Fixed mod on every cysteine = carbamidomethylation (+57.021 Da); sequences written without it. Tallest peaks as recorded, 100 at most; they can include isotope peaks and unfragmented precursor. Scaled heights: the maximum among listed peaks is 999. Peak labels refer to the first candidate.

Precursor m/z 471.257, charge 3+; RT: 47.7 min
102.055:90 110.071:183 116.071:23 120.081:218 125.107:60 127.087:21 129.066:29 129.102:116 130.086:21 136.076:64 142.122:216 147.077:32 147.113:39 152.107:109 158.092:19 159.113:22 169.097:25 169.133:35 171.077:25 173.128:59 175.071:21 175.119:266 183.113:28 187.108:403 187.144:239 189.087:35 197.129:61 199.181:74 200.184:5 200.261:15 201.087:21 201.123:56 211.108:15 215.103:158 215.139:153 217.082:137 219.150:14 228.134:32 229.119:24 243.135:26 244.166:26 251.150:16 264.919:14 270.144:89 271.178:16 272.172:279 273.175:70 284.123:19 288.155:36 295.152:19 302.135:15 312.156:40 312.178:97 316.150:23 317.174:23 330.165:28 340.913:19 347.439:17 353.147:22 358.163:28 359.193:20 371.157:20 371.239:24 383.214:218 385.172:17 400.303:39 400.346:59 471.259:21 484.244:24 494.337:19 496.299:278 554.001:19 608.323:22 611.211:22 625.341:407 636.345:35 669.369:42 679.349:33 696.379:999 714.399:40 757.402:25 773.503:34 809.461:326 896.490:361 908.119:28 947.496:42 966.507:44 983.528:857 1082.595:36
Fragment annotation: y_1 175.119; y_2 312.178; y_3 383.214; y_4 496.299; y_5 625.341; y_6 696.379; y_7 809.461; y_8 896.490; y_9 983.528; y_10 1082.595; b_2 215.139; b_3 330.165; y_1-NH3 158.092; y_2-NH3 295.152; y_6-NH3 679.349; y_9-NH3 966.507; b_2-H2O 197.129; b_3-H2O 312.156; a_2 187.144; precursor(3+) 471.259; internal SS-CO 147.077; internal VS-CO 159.113; internal VS-H2O 169.097; internal SL-CO 173.128; internal SS 175.071; internal SL-H2O 183.113; internal VS 187.108; internal TD-CO 189.087; internal AE 201.087; internal SL 201.123; internal DV 215.103; internal TD 217.082; internal EL 243.135; internal SSL-H2O 270.144; internal DVS-H2O 284.123; internal SSL 288.155; internal DVS 302.135; internal TDV 316.150; internal SSLA 359.193; E immonium 102.055; H immonium 110.071
Likeliest peptide: LTDVSSLAELAHR (prob. 0.99)
Modifications: none; Chemical formula: C60H102N18O21; Calculated mass: 1410.7467 Da; From protein: protein O-GlcNAc transferase (G4VCM2); Residues: 28-40; Neutral mass: 1410.749 Da

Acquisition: Sample organism: Schistosoma mansoni. Sample details: material: esophageal fragment; time: adult, 45 days after mouse infection. Proteins were subjected to digestion with trypsin.